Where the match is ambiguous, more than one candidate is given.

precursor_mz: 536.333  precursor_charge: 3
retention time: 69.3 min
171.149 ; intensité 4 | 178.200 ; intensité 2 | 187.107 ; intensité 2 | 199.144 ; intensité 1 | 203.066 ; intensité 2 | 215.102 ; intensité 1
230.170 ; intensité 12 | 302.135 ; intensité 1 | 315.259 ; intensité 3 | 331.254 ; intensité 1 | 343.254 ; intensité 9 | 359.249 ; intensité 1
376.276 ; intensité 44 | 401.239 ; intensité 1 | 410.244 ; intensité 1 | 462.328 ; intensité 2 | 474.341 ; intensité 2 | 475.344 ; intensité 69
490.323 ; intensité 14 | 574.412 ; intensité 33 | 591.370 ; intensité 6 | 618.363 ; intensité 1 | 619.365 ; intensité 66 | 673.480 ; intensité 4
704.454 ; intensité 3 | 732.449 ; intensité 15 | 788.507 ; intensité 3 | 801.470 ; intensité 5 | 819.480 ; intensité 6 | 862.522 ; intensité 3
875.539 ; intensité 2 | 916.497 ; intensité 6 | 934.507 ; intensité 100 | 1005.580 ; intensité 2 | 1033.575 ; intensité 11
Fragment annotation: y_1 = 376.276, y_2 = 475.344, y_3 = 574.412, y_4 = 673.480, y_5 = 788.507, y_6 = 875.539, b_1 = 343.254, b_2 = 490.323, b_3 = 619.365, b_4 = 732.449, b_5 = 819.480, b_6 = 934.507, b_7 = 1033.575, y_1-17 = 359.249, b_5-18 = 801.470, b_6-18 = 916.497, a_1 = 315.259, a_2 = 462.328, a_3 = 591.370, a_4 = 704.454, a_7 = 1005.580, int VV-28 = 171.149, int DV-28 = 187.107, int VV = 199.144, int SD = 203.066, int DV = 215.102, int SDV = 302.135, cleaved tag = 230.170
Shortlist:
1. (+229.16)-LFEISDVVVK(+229.16) (confidence 99%)
Modified residues: a TMT 6/10/11-plex tag on the N-terminus and a TMT 6/10/11-plex tag on K10 | Share of listed intensity explained: 97% | From protein: Phenylalanine--tRNA ligase beta subunit (Farsb, Q9WUA2) | Position in protein: 474-483 | Species: Mus musculus | Precursor neutral mass: 1605.977 Da

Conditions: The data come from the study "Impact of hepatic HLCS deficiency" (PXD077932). The origin of the sample is Mus musculus. Sample conditions: run type: fraction series; material: liver; genotype: Hlcs floxed; time: 24 h fasted; tmt mix: eGFP-injected control and iCre-injected Hlcs liver knockout; fraction: 11. The digesting enzyme was trypsin. Instrument: Orbitrap Fusion Lumos, HCD.